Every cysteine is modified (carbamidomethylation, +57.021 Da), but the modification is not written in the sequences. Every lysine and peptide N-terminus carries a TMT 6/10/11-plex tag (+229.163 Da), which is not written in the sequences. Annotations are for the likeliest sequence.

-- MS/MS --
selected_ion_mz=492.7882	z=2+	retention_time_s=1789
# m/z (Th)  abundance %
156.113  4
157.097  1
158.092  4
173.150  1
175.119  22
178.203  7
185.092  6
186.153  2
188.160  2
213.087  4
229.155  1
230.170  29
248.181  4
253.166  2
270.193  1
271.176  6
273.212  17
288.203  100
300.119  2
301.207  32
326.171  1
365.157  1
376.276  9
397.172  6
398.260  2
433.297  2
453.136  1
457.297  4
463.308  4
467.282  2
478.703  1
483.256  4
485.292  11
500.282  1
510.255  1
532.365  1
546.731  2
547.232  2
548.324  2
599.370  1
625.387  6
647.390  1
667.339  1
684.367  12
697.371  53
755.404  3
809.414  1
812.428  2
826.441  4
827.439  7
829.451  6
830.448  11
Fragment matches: {"175.119": "y1+", "288.203": "y2+", "500.282": "y4+", "684.367": "y6+", "301.207": "b1+", "398.260": "b2+", "485.292": "b3+", "697.371": "b5+", "158.092": "y1-NH3+", "270.193": "y2-H2O+", "271.176": "y2-NH3+", "483.256": "y4-NH3+", "667.339": "y6-NH3+", "467.282": "b3-H2O+", "273.212": "a1+", "457.297": "a3+", "157.097": "internal-PS-CO", "185.092": "internal-PS", "213.087": "internal-PD", "300.119": "internal-SPD", "326.171": "internal-PDI", "397.172": "internal-PSPD", "510.255": "internal-PSPDI", "230.170": "cleaved tag"}
Proposed peptide: APSPDIR
Reliability: confident
Could also be: none in contention
Molecular formula: C40[13C]4H74N11[15N]O13 | Calculated mass: 983.5603 Da | Matched intensity: 78% | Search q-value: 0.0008 | Protein match: Myosin light chain kinase, smooth muscle (Mylk, Q6PDN3) | Protein positions: 261-267 | Species: Mus musculus | Order not shown by the fragments: P4-D5

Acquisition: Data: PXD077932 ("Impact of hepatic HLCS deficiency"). The specimen is from Mus musculus. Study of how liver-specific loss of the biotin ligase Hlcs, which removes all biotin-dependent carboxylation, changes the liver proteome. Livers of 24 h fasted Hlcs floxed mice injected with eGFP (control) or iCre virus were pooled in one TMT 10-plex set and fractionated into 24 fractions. The peptides come from proteins digested with trypsin. Instrument: Orbitrap Fusion Lumos; fragmentation: HCD.